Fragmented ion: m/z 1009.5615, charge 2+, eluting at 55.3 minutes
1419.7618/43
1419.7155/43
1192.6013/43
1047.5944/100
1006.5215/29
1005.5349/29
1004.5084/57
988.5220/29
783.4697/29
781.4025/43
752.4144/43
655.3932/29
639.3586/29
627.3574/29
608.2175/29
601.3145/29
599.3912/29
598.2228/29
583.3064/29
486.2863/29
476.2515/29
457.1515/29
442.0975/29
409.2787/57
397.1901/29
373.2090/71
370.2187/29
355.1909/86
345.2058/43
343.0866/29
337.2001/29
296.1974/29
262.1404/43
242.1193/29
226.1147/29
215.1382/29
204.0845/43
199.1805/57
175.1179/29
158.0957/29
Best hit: ITGTLIDEQPVVIYTIDK
Reliability: 0.90
PTMs: none
Chemical formula: C92H152N20O30
Calculated mass: 2017.0983 Da
Precursor mass error: +5.0 ppm
Explained intensity: 35%
Cleavages seen: 7 of 17
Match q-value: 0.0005
Observed mass: 2017.108 Da
Order not fixed by the main ion series: I1-T2, G3-T4, D7-Q9, P10-V12, I13-I16, D17-K18
Fragment matches: 215.1382 b2; 262.1404 y2; 296.1974 int. PVV; 355.1909 b4-H2O; 373.2090 b4; 409.2787 int. PVVI; 486.2863 b5; 752.4144 y6; 1047.5944 y9; 1419.7155 y12

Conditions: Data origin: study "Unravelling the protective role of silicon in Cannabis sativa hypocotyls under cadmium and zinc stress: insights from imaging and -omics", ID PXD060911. The sample was obtained from Cannabis sativa. The sample: material: hypocotyl; treatment: cadmium + silicon. The digestion used trypsin. How were the spectra acquired? On TripleTOF 6600, using CID.